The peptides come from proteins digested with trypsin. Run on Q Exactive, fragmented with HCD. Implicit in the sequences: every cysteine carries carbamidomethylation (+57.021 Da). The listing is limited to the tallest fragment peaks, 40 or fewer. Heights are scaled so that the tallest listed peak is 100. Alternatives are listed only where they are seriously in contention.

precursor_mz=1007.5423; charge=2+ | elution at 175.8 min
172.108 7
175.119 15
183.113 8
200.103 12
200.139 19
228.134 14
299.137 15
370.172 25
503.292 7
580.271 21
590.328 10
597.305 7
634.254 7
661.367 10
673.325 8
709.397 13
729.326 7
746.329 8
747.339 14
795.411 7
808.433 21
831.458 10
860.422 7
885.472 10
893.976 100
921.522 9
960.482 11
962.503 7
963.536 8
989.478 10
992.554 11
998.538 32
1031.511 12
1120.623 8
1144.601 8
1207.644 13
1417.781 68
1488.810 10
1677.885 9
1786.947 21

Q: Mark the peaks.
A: y1 = 175.12, y5 = 503.29, y6 = 590.33, y7 = 661.37, y8 = 808.43, y9 = 921.52, y10 = 992.55, y11 = 1120.62, y12 = 1207.64, y14 = 1417.78, y14 2+ = 709.40, y15 = 1488.81, y18 = 1786.95, y18 2+ = 893.98, b2 = 228.13, b6 = 597.31, y18-NH3 2+ = 885.47, b6-NH3 = 580.27, a2 = 200.14, p-H2O 2+ = 998.54, QA-CO internal = 172.11, QA internal = 200.10, PSN internal = 299.14, PSNA internal = 370.17

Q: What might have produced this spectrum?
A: QVPSNAPLSQAIFASGGITR (very strong, 98%)

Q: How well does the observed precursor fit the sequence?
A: Referenced to the computed m/z of 1007.5394, the error is +2.8 ppm.